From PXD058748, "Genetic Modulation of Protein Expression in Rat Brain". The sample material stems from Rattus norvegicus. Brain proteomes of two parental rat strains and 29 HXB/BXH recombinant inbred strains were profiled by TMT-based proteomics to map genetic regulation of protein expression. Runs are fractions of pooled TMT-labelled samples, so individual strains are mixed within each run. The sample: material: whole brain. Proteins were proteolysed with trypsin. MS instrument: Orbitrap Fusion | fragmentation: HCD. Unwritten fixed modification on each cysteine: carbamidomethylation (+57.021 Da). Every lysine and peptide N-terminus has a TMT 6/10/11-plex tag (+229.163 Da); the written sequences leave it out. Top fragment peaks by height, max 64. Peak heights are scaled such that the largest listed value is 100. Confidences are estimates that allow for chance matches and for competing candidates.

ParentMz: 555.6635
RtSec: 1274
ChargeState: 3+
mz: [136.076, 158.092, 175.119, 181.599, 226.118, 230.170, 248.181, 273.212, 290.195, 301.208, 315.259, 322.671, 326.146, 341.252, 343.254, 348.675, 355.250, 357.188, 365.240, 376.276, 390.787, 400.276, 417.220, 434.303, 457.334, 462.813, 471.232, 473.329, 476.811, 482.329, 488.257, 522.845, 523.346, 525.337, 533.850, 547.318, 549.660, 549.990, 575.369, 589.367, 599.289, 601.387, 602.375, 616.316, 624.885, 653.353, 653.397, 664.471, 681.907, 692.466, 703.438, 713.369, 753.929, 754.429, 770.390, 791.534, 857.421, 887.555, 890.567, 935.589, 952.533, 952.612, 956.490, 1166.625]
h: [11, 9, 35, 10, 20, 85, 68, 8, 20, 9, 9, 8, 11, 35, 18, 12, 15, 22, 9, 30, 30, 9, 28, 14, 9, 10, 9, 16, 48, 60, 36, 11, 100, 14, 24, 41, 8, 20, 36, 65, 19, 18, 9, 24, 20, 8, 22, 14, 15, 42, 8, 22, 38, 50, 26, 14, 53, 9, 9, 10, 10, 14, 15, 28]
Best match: LRPLVSGPQAGGQR
Estimated probability: 99%
Could also be: none close
PTMs: only the fixed ones
Elemental formula: C69[13C]4H126N23[15N]O20
Mass error: +0.1 ppm
Bonds covered: 12 of 13
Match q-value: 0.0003
Protein: Lemur tyrosine kinase 3 (Lmtk3, A0ABK0M1V4)
Species: Rattus norvegicus
Neutral mass: 1663.969 Da
Residues whose order the peaks leave open: P3-L4
Fragment annotation: {"y_1-NH3": 158.092, "y_1": 175.119, "internal PQ": 226.118, "cleaved tag": 230.170, "b_3-NH3(2+)": 290.195, "a_1": 315.259, "b_1": 343.254, "y_7-NH3(2+)": 348.675, "b_4(2+)": 355.250, "y_7(2+)": 357.188, "y_4": 417.220, "y_5-NH3": 471.232, "b_7(2+)": 476.811, "b_2-NH3": 482.329, "y_5": 488.257, "b_8(2+)": 525.337, "precursor-H2O(3+)": 549.660, "precursor-NH3(3+)": 549.990, "b_9(2+)": 589.367, "y_6-NH3": 599.289, "y_6": 616.316, "b_10(2+)": 624.885, "y_13-NH3(2+)": 653.353, "b_11(2+)": 653.397, "b_12(2+)": 681.907, "b_4-NH3": 692.466, "y_7": 713.369, "y_8": 770.390, "b_5-NH3": 791.534, "y_9": 857.421, "b_7-NH3": 935.589, "b_7": 952.612, "y_10": 956.490, "y_12": 1166.625}